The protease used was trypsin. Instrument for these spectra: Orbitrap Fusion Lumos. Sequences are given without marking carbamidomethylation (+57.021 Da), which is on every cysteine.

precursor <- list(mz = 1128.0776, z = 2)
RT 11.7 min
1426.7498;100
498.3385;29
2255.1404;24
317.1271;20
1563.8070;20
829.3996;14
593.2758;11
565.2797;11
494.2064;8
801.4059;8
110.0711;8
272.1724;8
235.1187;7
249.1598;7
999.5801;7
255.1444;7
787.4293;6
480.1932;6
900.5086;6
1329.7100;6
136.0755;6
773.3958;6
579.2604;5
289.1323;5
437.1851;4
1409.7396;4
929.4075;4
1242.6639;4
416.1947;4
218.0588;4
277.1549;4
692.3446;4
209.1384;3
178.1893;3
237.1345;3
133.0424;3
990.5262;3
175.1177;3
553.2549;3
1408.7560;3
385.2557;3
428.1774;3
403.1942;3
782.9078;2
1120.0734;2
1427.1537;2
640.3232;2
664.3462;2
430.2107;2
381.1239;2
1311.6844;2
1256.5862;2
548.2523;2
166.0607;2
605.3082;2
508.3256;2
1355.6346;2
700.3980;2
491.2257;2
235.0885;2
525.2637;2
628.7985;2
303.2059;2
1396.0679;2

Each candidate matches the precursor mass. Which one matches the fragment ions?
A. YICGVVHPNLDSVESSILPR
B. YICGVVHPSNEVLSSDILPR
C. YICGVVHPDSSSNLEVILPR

B fits best. In terms of matched b and y ions, the counts are 15 for A, 21 for B and 13 for C.

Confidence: 99%
Ions assigned:
110.0711 → imm H
133.0424 → imm C(cam)
136.0755 → imm Y
175.1177 → y(1)
209.1384 → int VH-CO
218.0588 → int CG
235.1187 → int HP
237.1345 → int VH
249.1598 → a(2)
255.1444 → y(2)-NH3
272.1724 → y(2)
277.1549 → b(2)
317.1271 → int CGV
385.2557 → y(3)
416.1947 → int CGVV
428.1774 → int PSNE
430.2107 → int ICGV
437.1851 → b(3)
494.2064 → b(4)
498.3385 → y(4)
565.2797 → a(5)
593.2758 → b(5)
628.7985 → b(11)^2+
664.3462 → a(6)
692.3446 → b(6)
700.3980 → y(6)
773.3958 → y(14)-H2O^2+
787.4293 → y(7)
801.4059 → a(7)
829.3996 → b(7)
900.5086 → y(8)
999.5801 → y(9)
1242.6639 → y(11)
1256.5862 → b(11)
1311.6844 → y(12)-H2O
1329.7100 → y(12)
1355.6346 → b(12)
1408.7560 → y(13)-H2O
1409.7396 → y(13)-NH3
1426.7498 → y(13)
1563.8070 → y(14)
2255.1404 → parent